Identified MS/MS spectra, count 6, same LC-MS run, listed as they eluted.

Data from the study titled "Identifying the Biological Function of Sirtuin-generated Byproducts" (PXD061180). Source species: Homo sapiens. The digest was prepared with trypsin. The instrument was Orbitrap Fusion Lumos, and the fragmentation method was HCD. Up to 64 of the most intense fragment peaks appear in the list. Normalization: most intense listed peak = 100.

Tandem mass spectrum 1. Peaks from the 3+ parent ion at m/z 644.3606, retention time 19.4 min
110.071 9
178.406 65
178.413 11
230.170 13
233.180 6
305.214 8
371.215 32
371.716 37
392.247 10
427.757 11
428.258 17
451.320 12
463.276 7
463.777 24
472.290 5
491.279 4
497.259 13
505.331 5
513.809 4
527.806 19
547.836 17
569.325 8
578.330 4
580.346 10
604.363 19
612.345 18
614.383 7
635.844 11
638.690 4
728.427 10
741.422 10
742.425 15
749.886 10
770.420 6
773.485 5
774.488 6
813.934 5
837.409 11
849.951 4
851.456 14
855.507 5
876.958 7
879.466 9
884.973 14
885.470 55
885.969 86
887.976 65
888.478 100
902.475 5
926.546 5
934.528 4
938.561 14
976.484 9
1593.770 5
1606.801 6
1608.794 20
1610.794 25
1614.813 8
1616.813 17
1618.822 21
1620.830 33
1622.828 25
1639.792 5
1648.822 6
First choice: (tmtpro)-SLGC(cam)DRPINYK(tmtpro), 90%
Formula: C72[13C]14H141N19[15N]4O24S
Calculated mass: 1930.0592 Da
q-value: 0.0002
Residues the ladder does not order: G3-D5, P7-I8
Peak annotations: 451.320 y1, 614.383 y2, 728.427 y3, 938.561 y5, 547.836 y6++, 770.420 y10++, 392.247 b1, 505.331 b2, 837.409 b5, 497.259 b6++, 976.484 b6-NH3, 638.690 precursor-NH3+++, 305.214 tag ion

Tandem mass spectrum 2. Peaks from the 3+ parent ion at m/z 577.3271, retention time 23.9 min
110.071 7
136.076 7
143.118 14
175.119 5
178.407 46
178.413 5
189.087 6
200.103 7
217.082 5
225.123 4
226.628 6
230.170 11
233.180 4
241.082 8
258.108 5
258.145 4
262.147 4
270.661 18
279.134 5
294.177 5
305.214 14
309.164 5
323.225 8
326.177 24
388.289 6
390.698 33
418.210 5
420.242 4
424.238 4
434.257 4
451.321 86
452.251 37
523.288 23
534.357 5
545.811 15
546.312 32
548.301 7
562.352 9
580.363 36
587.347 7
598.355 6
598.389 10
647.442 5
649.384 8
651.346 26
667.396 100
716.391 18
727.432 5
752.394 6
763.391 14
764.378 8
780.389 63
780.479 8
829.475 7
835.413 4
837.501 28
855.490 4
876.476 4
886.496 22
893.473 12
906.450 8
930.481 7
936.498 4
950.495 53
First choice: (tmtpro)-ETDNAAIIM(ox)K(tmtpro), 90%
Formula: C62[13C]14H130N14[15N]4O24S
Calculated mass: 1728.9577 Da
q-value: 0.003
Residues the ladder does not order: T2-N4
Peak annotations: 451.321 y1, 598.355 y2, 434.257 b1, 764.378 b4, 835.413 b5, 906.450 b6, 534.357 y2-CH4SO, 647.442 y3-CH4SO, 305.214 tag ion

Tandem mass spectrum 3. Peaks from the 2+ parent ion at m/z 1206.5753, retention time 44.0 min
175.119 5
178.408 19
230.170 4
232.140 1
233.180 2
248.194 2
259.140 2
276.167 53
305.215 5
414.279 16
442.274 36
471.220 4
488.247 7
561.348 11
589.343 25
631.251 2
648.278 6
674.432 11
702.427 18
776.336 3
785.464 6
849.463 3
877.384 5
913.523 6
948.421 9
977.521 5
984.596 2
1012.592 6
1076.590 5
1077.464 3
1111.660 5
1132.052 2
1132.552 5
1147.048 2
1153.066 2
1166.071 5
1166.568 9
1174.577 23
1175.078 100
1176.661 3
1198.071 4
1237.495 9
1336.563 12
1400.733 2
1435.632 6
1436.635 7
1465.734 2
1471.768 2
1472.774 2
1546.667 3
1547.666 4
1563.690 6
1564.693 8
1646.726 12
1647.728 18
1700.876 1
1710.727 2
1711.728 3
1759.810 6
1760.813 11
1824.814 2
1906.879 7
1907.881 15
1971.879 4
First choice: (tmtpro)-HFIM(ox)QVVC(cam)EATQC(cam)PDTR, 99%
Formula: C95[13C]7H163N27[15N]2O32S3
Calculated mass: 2411.1357 Da
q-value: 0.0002
Residues the ladder does not order: P14-D15
Peak annotations: 175.119 y1, 276.167 y2, 488.247 y4, 648.278 y5, 776.336 y6, 877.384 y7, 948.421 y8, 1077.464 y9, 1237.495 y10, 1336.563 y11, 1435.632 y12, 1563.690 y13, 1710.727 y14, 442.274 b1, 589.343 b2, 702.427 b3, 849.463 b4, 977.521 b5, 1076.590 b6, 259.140 y2-NH3, 471.220 y4-NH3, 631.251 y5-NH3, 1546.667 y13-NH3, 1646.726 y14-CH4SO, 1759.810 y15-CH4SO, 1906.879 y16-CH4SO, 785.464 b4-CH4SO, 913.523 b5-CH4SO, 1012.592 b6-CH4SO, 1111.660 b7-CH4SO, 1400.733 b9-CH4SO, 1471.768 b10-CH4SO, 1700.876 b12-CH4SO, 1907.881 b13-NH3, 414.279 a1, 561.348 a2, 674.432 a3, 1174.577 precursor-CH4SO++, 1198.071 precursor-NH3++, 305.215 tag ion, 1436.635 y12 iso1, 1472.774 b10-CH4SO iso1, 1547.666 y13-NH3 iso1, 1564.693 y13 iso1, 1647.728 y14-CH4SO iso1, 1711.728 y14 iso1, 1760.813 y15-CH4SO iso1

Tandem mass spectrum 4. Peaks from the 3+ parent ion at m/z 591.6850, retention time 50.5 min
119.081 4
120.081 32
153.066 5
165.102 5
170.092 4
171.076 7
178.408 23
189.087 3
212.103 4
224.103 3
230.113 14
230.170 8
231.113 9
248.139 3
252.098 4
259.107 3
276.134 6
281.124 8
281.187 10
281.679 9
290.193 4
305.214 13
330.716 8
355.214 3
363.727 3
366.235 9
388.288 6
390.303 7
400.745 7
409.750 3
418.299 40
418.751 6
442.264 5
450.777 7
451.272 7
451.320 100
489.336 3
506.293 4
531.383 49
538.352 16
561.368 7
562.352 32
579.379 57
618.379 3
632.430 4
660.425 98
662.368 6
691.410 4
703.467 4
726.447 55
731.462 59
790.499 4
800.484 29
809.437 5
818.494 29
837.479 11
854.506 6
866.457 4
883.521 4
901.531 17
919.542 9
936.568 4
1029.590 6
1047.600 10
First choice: (tmtpro)-LLEASTQFQK(tmtpro), 99%
Formula: C68[13C]14H135N15[15N]4O23
Calculated mass: 1772.0329 Da
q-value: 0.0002
Residues the ladder does not order: none
Peak annotations: 451.320 y1, 579.379 y2, 290.193 y2++, 726.447 y3, 363.727 y3++, 854.506 y4, 418.299 b1, 531.383 b2, 660.425 b3, 731.462 b4, 818.494 b5, 919.542 b6, 1047.600 b7, 561.368 y2-H2O, 562.352 y2-NH3, 281.679 y2-NH3++, 355.214 y3-NH3++, 837.479 y4-NH3, 800.484 b5-H2O, 901.531 b6-H2O, 1029.590 b7-H2O, 390.303 a1, 632.430 a3, 703.467 a4, 790.499 a5, 171.076 ST-H2O internal, 189.087 ST internal, 212.103 TQ-H2O internal, 230.113 TQ internal, 248.139 QF-CO internal, 276.134 QF internal, 120.081 immonium F, 305.214 tag ion

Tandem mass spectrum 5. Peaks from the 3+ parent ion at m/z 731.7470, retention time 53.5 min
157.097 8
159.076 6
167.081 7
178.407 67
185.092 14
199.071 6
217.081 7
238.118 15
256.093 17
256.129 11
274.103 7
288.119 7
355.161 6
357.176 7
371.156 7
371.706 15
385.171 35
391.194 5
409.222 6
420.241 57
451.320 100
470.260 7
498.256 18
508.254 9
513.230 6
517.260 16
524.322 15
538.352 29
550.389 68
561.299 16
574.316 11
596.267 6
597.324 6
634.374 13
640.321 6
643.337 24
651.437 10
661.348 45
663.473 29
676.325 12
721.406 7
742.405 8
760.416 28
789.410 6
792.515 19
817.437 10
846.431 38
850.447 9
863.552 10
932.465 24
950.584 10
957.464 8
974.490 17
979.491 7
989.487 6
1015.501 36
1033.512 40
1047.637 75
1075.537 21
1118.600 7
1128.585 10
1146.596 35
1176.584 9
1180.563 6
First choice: (tmtpro)-DPGSVGDTIPSAELVK(tmtpro), 99%
Formula: C84[13C]14H163N19[15N]4O32
Calculated mass: 2192.2186 Da
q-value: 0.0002
Residues the ladder does not order: P2-G3
Peak annotations: 451.320 y1, 550.389 y2, 663.473 y3, 792.515 y4, 863.552 y5, 950.584 y6, 1047.637 y7, 524.322 y7++, 420.241 b1, 574.316 b3, 661.348 b4, 760.416 b5, 817.437 b6, 932.465 b7, 1033.512 b8, 1146.596 b9, 643.337 b4-H2O, 742.405 b5-H2O, 1015.501 b8-H2O, 1128.585 b9-H2O, 1118.600 a9, 157.097 VG internal, 159.076 SA internal, 167.081 PS-H2O internal, 185.092 PS internal, 199.071 DT-H2O internal, 217.081 DT internal, 238.118 PSA-H2O internal, 256.093 GDT-H2O internal, 256.129 PSA internal, 274.103 GDT internal, 288.119 SAE internal, 385.171 PSAE internal, 498.256 PSAEL internal, 513.230 PGSVGD internal, 597.324 PSAELV internal

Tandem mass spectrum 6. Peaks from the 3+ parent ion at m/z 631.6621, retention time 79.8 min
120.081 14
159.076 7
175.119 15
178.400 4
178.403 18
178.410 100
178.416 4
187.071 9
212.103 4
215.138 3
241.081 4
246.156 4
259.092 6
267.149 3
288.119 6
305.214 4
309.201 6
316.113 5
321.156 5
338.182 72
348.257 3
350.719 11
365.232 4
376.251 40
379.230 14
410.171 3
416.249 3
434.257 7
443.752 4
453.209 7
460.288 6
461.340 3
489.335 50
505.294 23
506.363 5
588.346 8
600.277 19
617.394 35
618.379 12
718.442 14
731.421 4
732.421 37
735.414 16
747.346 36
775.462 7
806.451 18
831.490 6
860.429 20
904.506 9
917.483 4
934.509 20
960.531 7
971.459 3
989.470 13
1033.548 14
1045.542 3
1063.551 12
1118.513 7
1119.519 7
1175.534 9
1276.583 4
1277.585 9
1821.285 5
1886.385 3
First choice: (tmtpro)-AIQTGEELFFDYR, 99%
Formula: C81[13C]7H130N18[15N]2O26
Calculated mass: 1891.9641 Da
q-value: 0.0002
Residues the ladder does not order: none
Peak annotations: 175.119 y1, 338.182 y2, 453.209 y3, 600.277 y4, 747.346 y5, 860.429 y6, 989.470 y7, 1118.513 y8, 1175.534 y9, 1276.583 y10, 376.251 b1, 489.335 b2, 617.394 b3, 718.442 b4, 775.462 b5, 904.506 b6, 1033.548 b7, 321.156 y2-NH3, 971.459 y7-H2O, 348.257 a1, 461.340 a2, 159.076 TG internal, 187.071 GE internal, 241.081 EE-H2O internal, 259.092 EE internal, 288.119 TGE internal, 316.113 GEE internal, 410.171 FFD internal, 120.081 immonium F, 305.214 tag ion, 1119.519 y8 iso1